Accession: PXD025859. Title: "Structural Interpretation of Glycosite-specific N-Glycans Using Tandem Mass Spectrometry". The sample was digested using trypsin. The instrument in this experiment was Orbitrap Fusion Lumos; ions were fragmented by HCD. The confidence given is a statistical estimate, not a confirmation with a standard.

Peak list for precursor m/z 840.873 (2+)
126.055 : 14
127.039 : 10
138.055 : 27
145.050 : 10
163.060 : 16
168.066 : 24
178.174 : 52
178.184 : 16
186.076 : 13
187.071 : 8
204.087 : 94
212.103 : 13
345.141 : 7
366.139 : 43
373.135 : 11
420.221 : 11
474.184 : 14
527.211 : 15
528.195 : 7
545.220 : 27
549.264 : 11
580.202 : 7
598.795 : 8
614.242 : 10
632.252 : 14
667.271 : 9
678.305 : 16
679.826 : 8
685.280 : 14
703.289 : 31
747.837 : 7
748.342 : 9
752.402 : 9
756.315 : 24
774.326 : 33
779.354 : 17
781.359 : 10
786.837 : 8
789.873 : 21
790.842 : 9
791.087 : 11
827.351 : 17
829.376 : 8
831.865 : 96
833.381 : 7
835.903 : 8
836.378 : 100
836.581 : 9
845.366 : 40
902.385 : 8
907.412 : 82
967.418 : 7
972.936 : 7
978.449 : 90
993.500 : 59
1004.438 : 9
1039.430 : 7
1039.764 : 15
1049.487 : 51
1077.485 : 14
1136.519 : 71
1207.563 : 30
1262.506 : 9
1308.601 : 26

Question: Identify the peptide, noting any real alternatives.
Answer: GEGETASAAAGTEEGTSR (secure)

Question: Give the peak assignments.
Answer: y8+ 836.378, precursor-H2O++ 831.865, y10+ 978.449, y9+ 907.412, y12+ 1136.519, y11+ 1049.487, b10+ 845.366, b9+ 774.326, b8+ 703.289, y13+ 1207.563, b6+ 545.220, y14+ 1308.601, b9-H2O+ 756.315, y7+ 779.354, b10-H2O+ 827.351, y6+ 678.305, b6-H2O+ 527.211, b7+ 632.252, b8-H2O+ 685.280, b5+ 474.184, y5+ 549.264, y4+ 420.221, b4+ 373.135, b7-H2O+ 614.242, y16++ iso1 748.342, b11+ 902.385, b2+ 187.071, a4+ 345.141, y16++ 747.837

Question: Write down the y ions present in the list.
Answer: y4, y5, y6, y7, y8, y9, y10, y11, y12, y13, y14 and y16.

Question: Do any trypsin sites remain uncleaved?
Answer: None.

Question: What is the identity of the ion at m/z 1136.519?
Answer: mz=1136.519; ion=y12+; description=the last 12 residues (SAAAGTEEGTSR), charge 1+

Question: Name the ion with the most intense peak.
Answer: m/z 836.378 is assigned as y8+, that is, the last 8 residues (GTEEGTSR), charge 1+.